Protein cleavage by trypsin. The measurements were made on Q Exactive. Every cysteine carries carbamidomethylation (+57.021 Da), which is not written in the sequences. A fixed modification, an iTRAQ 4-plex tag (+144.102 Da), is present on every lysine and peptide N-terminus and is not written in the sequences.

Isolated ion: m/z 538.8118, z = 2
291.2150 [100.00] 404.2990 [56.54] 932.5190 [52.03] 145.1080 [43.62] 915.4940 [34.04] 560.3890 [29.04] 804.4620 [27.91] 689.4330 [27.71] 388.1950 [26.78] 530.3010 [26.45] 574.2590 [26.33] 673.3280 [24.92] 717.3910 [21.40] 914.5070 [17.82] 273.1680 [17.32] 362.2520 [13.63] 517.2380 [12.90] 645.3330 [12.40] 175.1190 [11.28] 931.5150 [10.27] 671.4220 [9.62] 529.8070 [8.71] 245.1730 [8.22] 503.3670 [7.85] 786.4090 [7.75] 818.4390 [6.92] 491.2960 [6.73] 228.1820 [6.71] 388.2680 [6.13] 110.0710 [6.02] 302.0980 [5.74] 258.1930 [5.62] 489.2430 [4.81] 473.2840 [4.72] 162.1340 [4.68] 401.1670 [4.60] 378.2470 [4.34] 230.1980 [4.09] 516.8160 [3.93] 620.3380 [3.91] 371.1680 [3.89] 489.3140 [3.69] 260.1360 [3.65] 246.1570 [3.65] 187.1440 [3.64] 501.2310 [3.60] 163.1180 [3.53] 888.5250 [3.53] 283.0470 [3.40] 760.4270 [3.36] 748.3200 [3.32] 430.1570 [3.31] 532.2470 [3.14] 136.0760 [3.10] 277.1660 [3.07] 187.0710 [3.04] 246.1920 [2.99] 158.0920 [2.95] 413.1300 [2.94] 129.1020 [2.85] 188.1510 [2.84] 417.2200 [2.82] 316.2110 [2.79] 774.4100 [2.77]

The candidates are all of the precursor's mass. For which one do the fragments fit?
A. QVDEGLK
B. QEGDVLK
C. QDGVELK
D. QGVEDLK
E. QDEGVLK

E, peptide QDEGVLK. Matching b and y ions: 6 for A, 8 for B, 8 for C, 6 for D and 12 for E.

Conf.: 0.99
What each peak is:
291.2150 y1+
404.2990 y2+
145.1080 whole tag
560.3890 y4+
804.4620 y6+
689.4330 y5+
388.1950 b2+
530.3010 p-NH3++
574.2590 b4+
673.3280 b5+
273.1680 b1+
517.2380 b3+
645.3330 a5+
671.4220 y5-H2O+
529.8070 p-H2O++
245.1730 a1+
503.3670 y3+
786.4090 b6+
302.0980 int DEG
489.2430 a3+
401.1670 int DEGV
371.1680 b2-NH3+
187.0710 int EG